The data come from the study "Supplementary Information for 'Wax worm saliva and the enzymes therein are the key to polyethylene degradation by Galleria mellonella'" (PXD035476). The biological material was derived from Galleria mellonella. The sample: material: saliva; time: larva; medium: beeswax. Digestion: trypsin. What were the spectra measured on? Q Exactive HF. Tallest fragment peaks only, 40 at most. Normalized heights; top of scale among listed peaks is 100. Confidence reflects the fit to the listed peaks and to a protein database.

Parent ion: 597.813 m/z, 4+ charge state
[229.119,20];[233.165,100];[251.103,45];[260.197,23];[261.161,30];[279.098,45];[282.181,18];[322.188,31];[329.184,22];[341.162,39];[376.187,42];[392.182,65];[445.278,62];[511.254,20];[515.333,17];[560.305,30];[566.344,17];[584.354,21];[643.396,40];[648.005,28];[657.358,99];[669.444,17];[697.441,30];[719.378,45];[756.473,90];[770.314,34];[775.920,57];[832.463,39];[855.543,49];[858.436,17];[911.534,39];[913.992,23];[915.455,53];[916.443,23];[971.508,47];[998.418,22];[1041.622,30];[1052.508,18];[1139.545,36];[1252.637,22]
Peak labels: 260.197 (y2); 445.278 (y4); 719.378 (y13^2); 775.920 (y14^2); 832.463 (y15^2); 913.992 (y16^2); 971.508 (y17^2); 648.005 (y17^3); 915.455 (b16^2); 376.187 (internal FLD); 392.182 (internal LDY)
Proposed sequence: GEFLDYLLK[Carboxymethyl]ISHGSNPNGQLK
Reliability: outside chance
Precursor neutral mass: 2387.223 Da